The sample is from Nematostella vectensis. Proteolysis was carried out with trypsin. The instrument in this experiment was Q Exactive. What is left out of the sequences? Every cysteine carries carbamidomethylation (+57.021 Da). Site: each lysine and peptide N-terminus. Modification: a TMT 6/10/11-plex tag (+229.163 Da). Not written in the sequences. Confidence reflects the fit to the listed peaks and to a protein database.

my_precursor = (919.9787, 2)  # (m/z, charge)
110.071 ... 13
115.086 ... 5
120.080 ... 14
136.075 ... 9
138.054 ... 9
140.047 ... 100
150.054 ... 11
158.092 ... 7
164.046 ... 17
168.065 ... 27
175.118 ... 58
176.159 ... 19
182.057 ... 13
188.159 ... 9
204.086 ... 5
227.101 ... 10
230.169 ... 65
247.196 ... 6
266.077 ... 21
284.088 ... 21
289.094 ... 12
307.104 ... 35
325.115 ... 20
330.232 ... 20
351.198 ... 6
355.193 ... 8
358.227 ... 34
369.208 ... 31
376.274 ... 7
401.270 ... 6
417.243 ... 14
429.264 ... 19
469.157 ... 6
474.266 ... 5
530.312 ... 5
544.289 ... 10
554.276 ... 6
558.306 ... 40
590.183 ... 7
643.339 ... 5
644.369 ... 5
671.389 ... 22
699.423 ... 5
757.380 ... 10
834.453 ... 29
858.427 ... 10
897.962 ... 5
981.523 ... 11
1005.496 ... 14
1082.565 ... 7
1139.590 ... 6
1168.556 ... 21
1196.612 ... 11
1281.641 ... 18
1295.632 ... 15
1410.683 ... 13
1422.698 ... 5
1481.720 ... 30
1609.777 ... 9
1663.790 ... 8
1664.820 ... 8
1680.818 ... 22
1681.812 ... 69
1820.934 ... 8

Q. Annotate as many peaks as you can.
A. 175.118 -> y1+ | 417.243 -> y3+ | 643.339 -> y5+ | 757.380 -> y7+ | 858.427 -> y8+ | 1005.496 -> y9+ | 1168.556 -> y10+ | 1281.641 -> y11+ | 1410.683 -> y12+ | 1481.720 -> y13+ | 358.227 -> b1+ | 429.264 -> b2+ | 558.306 -> b3+ | 671.389 -> b4+ | 834.453 -> b5+ | 981.523 -> b6+ | 1082.565 -> b7+ | 1139.590 -> b8+ | 1196.612 -> b9+ | 1422.698 -> b11+ | 1664.820 -> b13+ | 158.092 -> y1-NH3+ | 330.232 -> a1+ | 401.270 -> a2+ | 530.312 -> a3+ | 227.101 -> internal PE | 120.080 -> F immonium | 136.075 -> Y immonium | 230.169 -> tag ion

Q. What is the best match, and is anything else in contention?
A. QAELYFTGGPELER
Probability: 0.99

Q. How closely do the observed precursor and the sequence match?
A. The theoretical value, m/z 919.9779, yields a relative error of +0.8 ppm.